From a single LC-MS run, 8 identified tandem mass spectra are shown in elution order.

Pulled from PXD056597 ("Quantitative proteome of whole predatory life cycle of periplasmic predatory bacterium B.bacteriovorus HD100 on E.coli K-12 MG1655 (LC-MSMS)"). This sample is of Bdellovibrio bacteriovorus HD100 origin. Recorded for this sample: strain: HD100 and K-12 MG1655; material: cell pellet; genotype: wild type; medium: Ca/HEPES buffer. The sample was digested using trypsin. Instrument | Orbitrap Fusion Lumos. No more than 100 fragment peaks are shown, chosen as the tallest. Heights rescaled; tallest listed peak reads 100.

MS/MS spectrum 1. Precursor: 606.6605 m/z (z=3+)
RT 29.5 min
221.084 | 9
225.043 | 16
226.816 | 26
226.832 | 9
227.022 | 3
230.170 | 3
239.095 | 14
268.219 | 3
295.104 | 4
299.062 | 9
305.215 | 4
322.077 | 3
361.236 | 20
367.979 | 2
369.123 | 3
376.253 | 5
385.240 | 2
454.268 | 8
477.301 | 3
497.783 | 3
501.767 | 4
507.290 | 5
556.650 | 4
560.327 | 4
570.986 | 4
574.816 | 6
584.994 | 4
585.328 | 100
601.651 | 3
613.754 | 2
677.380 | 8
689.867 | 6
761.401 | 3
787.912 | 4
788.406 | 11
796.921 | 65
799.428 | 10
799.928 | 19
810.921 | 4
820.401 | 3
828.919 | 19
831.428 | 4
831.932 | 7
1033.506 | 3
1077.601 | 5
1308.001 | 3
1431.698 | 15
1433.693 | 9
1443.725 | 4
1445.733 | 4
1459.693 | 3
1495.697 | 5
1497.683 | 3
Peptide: [TMTpro]-ATEAM[Oxidation]SADNK[TMTpro]R
Conf.: probable
Alternatives: none close
Elemental formula: C62[13C]14H130N18[15N]4O26S
Monoisotopic mass: 1816.9598 Da
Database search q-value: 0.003
Species: Bdellovibrio bacteriovorus
Neutral mass: 1816.960 Da
Fragment annotation:
361.236,y3++
454.268,y5++
497.783,y6++
376.253,b1
477.301,b2
677.380,b4
1077.601,y7-CH4SO
1033.506,b8-CH4SO
585.328,precursor-CH4SO+++
305.215,whole tag

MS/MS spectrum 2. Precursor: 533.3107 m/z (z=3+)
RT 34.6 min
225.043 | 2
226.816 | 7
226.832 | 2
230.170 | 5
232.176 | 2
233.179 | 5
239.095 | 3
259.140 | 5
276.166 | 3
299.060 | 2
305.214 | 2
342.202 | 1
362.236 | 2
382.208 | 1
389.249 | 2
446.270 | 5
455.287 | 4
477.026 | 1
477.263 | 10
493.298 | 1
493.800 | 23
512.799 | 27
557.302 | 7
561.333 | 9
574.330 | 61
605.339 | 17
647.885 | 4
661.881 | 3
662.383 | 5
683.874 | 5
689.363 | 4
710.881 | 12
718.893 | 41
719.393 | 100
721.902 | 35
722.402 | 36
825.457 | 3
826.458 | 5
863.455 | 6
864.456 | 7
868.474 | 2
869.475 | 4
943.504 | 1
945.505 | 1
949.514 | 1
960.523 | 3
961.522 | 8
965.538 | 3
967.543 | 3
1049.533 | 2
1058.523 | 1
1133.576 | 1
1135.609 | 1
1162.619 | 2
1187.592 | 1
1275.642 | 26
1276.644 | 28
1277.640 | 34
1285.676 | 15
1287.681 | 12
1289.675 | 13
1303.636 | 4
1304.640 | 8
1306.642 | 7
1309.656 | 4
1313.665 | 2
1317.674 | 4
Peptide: [TMTpro]-GDK[TMTpro]DQGLTR
Conf.: secure
Alternatives: none close
Elemental formula: C55[13C]14H118N16[15N]4O22
Monoisotopic mass: 1596.9081 Da
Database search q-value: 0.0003
Species: Bdellovibrio bacteriovorus
Neutral mass: 1596.910 Da
Fragment annotation:
276.166,y2
389.249,y3
446.270,y4
574.330,y5
689.363,y6
561.333,y7++
362.236,b1
477.263,b2
455.287,b3++
512.799,b4++
605.339,b6++
661.881,b7++
259.140,y2-NH3
557.302,y5-NH3
305.214,whole tag
662.383,b7++ isotope

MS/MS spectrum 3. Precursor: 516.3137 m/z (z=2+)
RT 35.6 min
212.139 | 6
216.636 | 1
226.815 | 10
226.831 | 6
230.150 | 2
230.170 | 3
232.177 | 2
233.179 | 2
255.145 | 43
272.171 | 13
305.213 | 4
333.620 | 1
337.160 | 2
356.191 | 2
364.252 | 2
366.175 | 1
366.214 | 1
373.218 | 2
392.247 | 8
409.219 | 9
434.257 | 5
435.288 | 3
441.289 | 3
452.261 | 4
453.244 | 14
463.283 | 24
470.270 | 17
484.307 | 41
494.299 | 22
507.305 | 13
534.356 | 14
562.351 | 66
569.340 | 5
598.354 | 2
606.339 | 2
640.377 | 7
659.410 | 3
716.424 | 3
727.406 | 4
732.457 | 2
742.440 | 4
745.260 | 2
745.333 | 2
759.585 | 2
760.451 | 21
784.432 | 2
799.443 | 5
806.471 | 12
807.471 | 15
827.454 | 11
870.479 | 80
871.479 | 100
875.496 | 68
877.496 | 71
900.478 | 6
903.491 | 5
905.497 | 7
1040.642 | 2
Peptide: [TMTpro]-SAVPTPR
Conf.: secure
Alternatives: none close
Elemental formula: C39[13C]7H79N11[15N]2O13
Monoisotopic mass: 1030.6096 Da
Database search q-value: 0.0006
Species: Bdellovibrio bacteriovorus
Neutral mass: 1030.613 Da
Fragment annotation:
272.171,y2
373.218,y3
470.270,y4
569.340,y5
640.377,y6
392.247,b1
463.283,b2
562.351,b3
659.410,b4
760.451,b5
255.145,y2-NH3
356.191,y3-NH3
452.261,y4-H2O
453.244,y4-NH3
742.440,b5-H2O
364.252,a1
435.288,a2
534.356,a3
732.457,a5
507.305,precursor-H2O++
305.213,whole tag

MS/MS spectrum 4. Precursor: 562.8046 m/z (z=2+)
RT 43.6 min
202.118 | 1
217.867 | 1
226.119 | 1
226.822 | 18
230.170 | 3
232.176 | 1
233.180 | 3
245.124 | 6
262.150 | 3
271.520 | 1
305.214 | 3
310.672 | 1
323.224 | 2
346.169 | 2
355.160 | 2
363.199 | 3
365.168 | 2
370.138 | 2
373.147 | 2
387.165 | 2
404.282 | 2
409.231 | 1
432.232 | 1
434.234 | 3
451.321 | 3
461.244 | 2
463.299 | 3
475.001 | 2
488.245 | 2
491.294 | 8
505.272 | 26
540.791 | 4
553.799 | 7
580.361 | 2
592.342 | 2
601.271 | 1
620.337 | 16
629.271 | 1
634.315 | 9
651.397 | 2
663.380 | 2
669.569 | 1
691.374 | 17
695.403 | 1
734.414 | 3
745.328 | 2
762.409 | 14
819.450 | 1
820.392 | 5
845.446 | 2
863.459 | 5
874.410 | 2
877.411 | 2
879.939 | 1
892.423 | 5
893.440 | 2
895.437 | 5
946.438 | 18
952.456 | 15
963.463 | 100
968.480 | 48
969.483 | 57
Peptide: [TMTpro]-WEAATSR
Conf.: secure
Alternatives: none close
Elemental formula: C43[13C]7H78N12[15N]2O15
Monoisotopic mass: 1123.5947 Da
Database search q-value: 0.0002
Species: Bdellovibrio bacteriovorus
Neutral mass: 1123.595 Da
Fragment annotation:
262.150,y2
363.199,y3
434.234,y4
505.272,y5
634.315,y6
491.294,b1
620.337,b2
691.374,b3
762.409,b4
863.459,b5
245.124,y2-NH3
346.169,y3-NH3
488.245,y5-NH3
845.446,b5-H2O
463.299,a1
592.342,a2
663.380,a3
734.414,a4
553.799,precursor-H2O++
305.214,whole tag

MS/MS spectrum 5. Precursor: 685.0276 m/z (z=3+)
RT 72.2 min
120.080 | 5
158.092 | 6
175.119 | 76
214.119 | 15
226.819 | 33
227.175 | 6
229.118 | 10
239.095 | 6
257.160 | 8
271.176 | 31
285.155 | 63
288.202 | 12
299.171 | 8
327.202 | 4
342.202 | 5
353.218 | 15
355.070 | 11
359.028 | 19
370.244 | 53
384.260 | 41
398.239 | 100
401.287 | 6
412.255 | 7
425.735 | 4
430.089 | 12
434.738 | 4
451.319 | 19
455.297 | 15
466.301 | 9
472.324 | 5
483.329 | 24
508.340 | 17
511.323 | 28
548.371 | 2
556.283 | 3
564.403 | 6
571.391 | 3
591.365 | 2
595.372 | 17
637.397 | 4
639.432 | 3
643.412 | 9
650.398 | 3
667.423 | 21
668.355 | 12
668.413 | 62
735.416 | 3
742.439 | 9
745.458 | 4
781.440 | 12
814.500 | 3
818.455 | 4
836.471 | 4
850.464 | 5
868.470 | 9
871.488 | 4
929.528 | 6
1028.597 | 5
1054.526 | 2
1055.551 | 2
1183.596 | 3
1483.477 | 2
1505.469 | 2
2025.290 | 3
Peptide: [TMTpro]-TFDISADGAEFSGK[TMTpro]
Conf.: probable
Alternatives: none close
Elemental formula: C79[13C]14H143N17[15N]4O30
Monoisotopic mass: 2052.0661 Da
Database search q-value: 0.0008
Species: Bdellovibrio bacteriovorus
Neutral mass: 2052.061 Da
Fragment annotation:
451.319,y1
508.340,y2
595.372,y3
742.439,y4
871.488,y5
668.355,b3
781.440,b4
868.470,b5
1054.526,b7
850.464,b5-H2O
120.080,imm. F

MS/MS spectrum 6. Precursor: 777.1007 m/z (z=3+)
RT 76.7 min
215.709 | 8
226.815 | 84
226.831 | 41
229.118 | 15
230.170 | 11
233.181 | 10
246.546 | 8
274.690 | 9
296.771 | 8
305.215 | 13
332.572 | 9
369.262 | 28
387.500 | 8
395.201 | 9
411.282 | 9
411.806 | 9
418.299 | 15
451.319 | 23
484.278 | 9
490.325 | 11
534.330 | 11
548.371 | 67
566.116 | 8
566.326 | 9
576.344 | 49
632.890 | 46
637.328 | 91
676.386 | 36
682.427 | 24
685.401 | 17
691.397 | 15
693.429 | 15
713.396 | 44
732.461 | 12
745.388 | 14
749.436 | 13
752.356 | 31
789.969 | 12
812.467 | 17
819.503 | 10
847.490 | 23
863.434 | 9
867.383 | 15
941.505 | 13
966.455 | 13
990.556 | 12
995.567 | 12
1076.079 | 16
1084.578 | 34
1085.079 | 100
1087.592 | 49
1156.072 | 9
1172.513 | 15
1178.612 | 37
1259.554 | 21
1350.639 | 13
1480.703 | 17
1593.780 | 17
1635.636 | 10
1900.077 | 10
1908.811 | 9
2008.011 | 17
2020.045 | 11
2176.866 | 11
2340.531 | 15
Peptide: [TMTpro]-K[TMTpro]IEGDIVVDDSLFDR
Conf.: secure
Alternatives: none close
Elemental formula: C91[13C]14H171N21[15N]4O33
Monoisotopic mass: 2328.2822 Da
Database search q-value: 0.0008
Species: Bdellovibrio bacteriovorus
Neutral mass: 2328.280 Da
Fragment annotation:
637.328,y5
752.356,y6
867.383,y7
966.455,y8
1178.612,y10
1350.639,y12
369.262,b1++
490.325,b3++
576.344,b5++
632.890,b6++
682.427,b7++
305.215,whole tag

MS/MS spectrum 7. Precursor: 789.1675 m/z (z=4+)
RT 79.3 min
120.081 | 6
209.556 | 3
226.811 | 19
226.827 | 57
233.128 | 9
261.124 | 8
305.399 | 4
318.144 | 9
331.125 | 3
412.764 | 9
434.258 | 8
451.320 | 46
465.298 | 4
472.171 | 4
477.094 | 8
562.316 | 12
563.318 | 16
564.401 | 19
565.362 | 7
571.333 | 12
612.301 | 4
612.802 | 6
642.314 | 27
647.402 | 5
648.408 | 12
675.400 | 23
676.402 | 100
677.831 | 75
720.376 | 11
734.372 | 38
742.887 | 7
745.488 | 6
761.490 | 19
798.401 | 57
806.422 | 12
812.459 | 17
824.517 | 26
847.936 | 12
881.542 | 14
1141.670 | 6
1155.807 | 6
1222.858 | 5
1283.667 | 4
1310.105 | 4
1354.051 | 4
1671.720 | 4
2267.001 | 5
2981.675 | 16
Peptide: [TMTpro]-ELGAHPDSGDAIQVFNGPYGPYIK[TMTpro]
Conf.: secure
Alternatives: none close
Elemental formula: C132[13C]14H219N31[15N]4O42
Monoisotopic mass: 3152.6428 Da
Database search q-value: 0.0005
Species: Bdellovibrio bacteriovorus
Neutral mass: 3152.641 Da
Fragment annotation:
451.320,y1
564.401,y2
824.517,y4
412.764,y4++
881.542,y5
571.333,y7++
434.258,b1
675.400,b4
812.459,b5
642.314,b10++
677.831,b11++
734.372,b12++
798.401,b13++
847.936,b14++
647.402,a4
233.128,internal-PY-CO
261.124,internal-PY
318.144,internal-GPY
331.125,internal-SGDA
472.171,internal-PDSGD
120.081,imm. F

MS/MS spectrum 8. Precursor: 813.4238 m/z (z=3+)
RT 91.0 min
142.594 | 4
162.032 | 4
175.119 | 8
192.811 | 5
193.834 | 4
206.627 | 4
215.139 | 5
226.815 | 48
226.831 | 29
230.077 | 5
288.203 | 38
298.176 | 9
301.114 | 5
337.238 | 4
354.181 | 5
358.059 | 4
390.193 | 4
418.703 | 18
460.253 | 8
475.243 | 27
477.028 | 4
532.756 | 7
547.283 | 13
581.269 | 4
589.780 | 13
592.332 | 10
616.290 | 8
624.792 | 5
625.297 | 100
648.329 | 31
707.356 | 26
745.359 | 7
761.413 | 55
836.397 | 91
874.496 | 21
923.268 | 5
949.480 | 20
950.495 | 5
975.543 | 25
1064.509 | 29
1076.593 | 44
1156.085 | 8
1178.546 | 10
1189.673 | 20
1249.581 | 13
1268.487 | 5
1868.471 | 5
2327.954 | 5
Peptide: [TMTpro]-ASEDEIDNALTTLITSGDLR
Conf.: secure
Alternatives: none close
Elemental formula: C96[13C]7H173N25[15N]2O40
Monoisotopic mass: 2437.2509 Da
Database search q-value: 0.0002
Species: Bdellovibrio bacteriovorus
Neutral mass: 2437.250 Da
Fragment annotation:
175.119,y1
288.203,y2
460.253,y4
547.283,y5
648.329,y6
761.413,y7
874.496,y8
975.543,y9
1076.593,y10
1189.673,y11
592.332,b3
707.356,b4
836.397,b5
949.480,b6
1064.509,b7
1178.546,b8
1249.581,b9
215.139,internal-LT
230.077,internal-DN
301.114,internal-DNA